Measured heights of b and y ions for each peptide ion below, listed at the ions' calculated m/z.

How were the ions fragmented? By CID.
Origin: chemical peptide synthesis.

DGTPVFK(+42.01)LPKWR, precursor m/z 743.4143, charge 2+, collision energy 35
361.198; 3 y(2)
470.225; 2 b(5)
489.293; 1 y(3)
508.806; 7 y(7)++
558.340; 1 y(8)++
586.346; 37 y(4)
606.866; 100 y(9)++
617.293; 2 b(6)
657.390; 5 y(10)++
685.901; 45 y(11)++
699.430; 19 y(5)
787.398; 3 b(7)
869.536; 15 y(6)
900.483; 6 b(8)
1016.604; 24 y(7)
1115.672; 4 y(8)
1212.725; 11 y(9)
1311.710; 2 b(11)

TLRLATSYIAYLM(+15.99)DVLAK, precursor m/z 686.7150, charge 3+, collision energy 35
218.150; 14 y(2)
242.666; 2 b(4)++
331.234; 30 y(3)
371.240; 9 b(3)
372.224; 2 b(7)++
403.228; 12 y(7)++
430.302; 14 y(4)
453.756; 26 b(8)++
484.760; 40 y(8)++
510.298; 40 b(9)++
520.278; 35 y(9)++
545.329; 60 y(5)
555.361; 14 b(5)
576.820; 19 y(10)++
627.348; 60 b(11)++
656.409; 16 b(6)
658.352; 28 y(11)++
692.365; 23 y(6)
701.868; 7 y(12)++
743.441; 9 b(7)
752.392; 5 y(13)++
757.408; 14 b(13)++
787.910; 9 y(14)++
805.449; 70 y(7)
814.921; 26 b(14)++
844.452; 5 y(15)++
864.455; 70 b(15)++
906.504; 44 b(8)
920.997; 100 b(16)++
922.503; 56 y(16)++
956.516; 67 b(17)++
968.512; 81 y(8)
1019.588; 23 b(9)
1039.549; 53 y(9)
1090.625; 28 b(10)
1152.633; 7 y(10)
1253.689; 9 b(11)

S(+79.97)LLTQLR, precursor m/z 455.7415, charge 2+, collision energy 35
175.119; 9 y(1)
281.090; 11 b(2)
288.203; 21 y(2)
315.700; 5 y(5)++
394.174; 74 b(3)
416.262; 23 y(3)
495.221; 16 b(4)
517.309; 100 y(4)
623.280; 7 b(5)
630.393; 29 y(5)
736.364; 5 b(6)

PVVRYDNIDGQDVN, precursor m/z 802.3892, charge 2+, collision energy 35
296.197; 1 b(3)
347.156; 1 y(3)
452.298; 5 b(4)
532.236; 3 y(5)
536.775; 5 b(9)++
565.285; 1 b(10)++
615.361; 5 b(5)
629.315; 14 b(11)++
647.263; 5 y(6)
654.794; 1 y(11)++
686.828; 100 b(12)++
704.329; 1 y(12)++
730.388; 15 b(6)
736.362; 34 b(13)++
760.347; 2 y(7)
844.431; 9 b(7)
874.390; 4 y(8)
957.515; 43 b(8)
1072.542; 30 b(9)
1129.564; 5 b(10)
1152.480; 1 y(10)
1257.622; 12 b(11)
1308.582; 1 y(11)
1372.649; 5 b(12)
1407.650; 2 y(12)